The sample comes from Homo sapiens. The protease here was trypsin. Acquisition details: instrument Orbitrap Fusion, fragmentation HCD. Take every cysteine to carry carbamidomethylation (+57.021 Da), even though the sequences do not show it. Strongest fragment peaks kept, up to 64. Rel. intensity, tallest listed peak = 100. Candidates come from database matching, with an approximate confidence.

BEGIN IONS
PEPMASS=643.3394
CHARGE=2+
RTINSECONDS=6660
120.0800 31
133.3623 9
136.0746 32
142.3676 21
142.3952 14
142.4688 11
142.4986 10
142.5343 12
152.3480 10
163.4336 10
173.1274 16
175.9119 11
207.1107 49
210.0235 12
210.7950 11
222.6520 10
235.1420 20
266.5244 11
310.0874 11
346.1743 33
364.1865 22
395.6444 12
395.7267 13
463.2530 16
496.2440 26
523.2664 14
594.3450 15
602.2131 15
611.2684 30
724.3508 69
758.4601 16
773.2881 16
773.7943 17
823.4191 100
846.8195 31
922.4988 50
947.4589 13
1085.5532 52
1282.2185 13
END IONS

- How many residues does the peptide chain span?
  11 residues long.

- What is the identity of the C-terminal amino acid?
  Arginine (R).

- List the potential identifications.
  #1 VTYVVLDEADR[Label:13C(6)] 99%

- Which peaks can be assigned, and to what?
  823.4191 y7; 724.3508 y6; 1085.5532 y9; 922.4988 y8; 346.1743 b3-H2O; 136.0746 immonium Y; 611.2684 y5; 496.2440 y4; 364.1865 b3; 173.1274 a2; 463.2530 b4